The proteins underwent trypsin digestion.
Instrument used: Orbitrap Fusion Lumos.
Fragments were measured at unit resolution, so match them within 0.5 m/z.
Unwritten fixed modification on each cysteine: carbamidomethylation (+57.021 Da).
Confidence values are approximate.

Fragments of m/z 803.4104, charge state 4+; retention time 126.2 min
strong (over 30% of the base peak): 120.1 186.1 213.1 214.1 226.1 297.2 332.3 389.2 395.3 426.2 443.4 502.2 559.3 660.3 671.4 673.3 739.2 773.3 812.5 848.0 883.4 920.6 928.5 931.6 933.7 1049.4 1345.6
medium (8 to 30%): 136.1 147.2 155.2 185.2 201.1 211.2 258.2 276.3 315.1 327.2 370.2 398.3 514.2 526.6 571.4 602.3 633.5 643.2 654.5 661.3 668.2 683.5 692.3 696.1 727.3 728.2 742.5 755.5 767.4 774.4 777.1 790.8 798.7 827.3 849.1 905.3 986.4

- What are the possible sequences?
  NVICDIDGVLMHDNVAVPGAAEFLTGILEK (99%)

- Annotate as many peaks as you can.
  120.1 imm(F); 147.2 y1; 186.1 a2; 214.1 b2; 258.2 y2-H2O; 276.3 y2; 327.2 b3; 389.2 y3; 502.2 y4; 559.3 y5; 602.3 b5; 643.2 y6-NH3; 660.3 y6; 661.3 y6 iso1; 673.3 y13²⁺; 755.5 y7-H2O; 773.3 y7; 774.4 y7 iso1; 920.6 y8; 933.7 b17²⁺; 986.4 b9; 1049.4 y9; 1345.6 y13

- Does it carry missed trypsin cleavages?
  It has none.

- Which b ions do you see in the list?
  b2, b3, b5, b9 and b17.

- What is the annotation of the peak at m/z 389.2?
  Assignment for m/z 389.2: y3, i.e. the last 3 residues (LEK), charge 1+.

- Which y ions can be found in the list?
  y1, y2, y3, y4, y5, y6, y7, y8, y9 and y13.